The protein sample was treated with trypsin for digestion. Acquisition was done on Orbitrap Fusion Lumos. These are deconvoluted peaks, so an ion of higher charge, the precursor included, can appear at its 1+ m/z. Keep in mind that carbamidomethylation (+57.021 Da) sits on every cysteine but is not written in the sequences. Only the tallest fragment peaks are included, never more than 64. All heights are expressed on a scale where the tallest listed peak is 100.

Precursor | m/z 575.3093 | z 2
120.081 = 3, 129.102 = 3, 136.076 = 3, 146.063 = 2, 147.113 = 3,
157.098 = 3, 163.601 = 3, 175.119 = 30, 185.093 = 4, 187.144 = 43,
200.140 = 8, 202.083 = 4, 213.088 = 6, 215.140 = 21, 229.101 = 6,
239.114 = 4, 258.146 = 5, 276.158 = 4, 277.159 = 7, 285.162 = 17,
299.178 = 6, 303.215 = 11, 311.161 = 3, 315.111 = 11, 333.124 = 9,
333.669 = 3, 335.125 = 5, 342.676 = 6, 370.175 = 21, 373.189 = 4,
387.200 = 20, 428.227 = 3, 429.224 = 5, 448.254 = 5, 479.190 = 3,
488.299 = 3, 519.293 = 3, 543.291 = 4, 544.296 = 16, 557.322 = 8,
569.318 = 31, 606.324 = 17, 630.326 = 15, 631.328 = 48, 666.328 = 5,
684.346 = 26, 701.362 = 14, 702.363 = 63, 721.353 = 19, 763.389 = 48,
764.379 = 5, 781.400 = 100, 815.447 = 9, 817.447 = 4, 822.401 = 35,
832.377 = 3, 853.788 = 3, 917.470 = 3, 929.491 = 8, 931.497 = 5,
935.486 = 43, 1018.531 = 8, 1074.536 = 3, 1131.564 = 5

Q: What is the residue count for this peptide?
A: The peptide has 11 residues.

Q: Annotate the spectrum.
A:
175.119: y1 +R
448.254: y4 +TTA
519.293: y5 +A
606.324: y6 +S
721.353: y7 +D
822.401: y8 +T
935.486: y9 +L
215.140: b2 +TL
544.296: b5 +LTD
631.328: b6 +S
702.363: b7 +A
917.470: y9-H2O
684.346: b7-H2O
187.144: a2

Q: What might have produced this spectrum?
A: TLLTDSATTAR, very strong

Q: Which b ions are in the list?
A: b2, b5, b6 and b7.